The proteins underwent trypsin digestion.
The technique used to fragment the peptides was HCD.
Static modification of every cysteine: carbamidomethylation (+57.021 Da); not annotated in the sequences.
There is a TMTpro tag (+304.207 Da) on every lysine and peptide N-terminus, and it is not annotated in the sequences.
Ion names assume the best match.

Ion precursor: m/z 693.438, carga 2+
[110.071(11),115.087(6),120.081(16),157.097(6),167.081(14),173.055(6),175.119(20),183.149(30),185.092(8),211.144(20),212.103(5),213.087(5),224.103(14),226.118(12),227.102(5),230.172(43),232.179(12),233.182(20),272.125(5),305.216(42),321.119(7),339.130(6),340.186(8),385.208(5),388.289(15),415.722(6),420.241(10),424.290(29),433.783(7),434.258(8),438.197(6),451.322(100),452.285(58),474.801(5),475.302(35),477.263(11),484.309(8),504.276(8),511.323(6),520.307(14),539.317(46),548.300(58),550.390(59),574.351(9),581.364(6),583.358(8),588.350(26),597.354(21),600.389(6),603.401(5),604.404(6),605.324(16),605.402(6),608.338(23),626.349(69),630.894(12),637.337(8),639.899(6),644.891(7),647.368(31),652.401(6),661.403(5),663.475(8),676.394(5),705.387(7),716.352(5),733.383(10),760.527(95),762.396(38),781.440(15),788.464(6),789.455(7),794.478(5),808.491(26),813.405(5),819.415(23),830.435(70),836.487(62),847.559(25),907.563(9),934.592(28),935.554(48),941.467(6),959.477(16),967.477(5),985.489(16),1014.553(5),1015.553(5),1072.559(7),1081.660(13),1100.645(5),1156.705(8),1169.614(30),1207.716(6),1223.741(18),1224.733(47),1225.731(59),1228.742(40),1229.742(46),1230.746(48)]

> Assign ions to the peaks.
y1 (451.322); y2 (550.390); y3 (663.475); y4 (760.527); y5 (847.559); y6 (934.592); b1 (452.285); b2 (539.317); b3 (626.349); b5 (836.487); b6 (935.554); b3-H2O (608.338); b4-H2O (705.387); a2 (511.323); a5 (808.491); a6 (907.563); int. SSP (272.125); int. SSPI (385.208); immonium F (120.081); tag ion (305.216)

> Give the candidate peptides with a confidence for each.
FSSPIVK
Confidence: high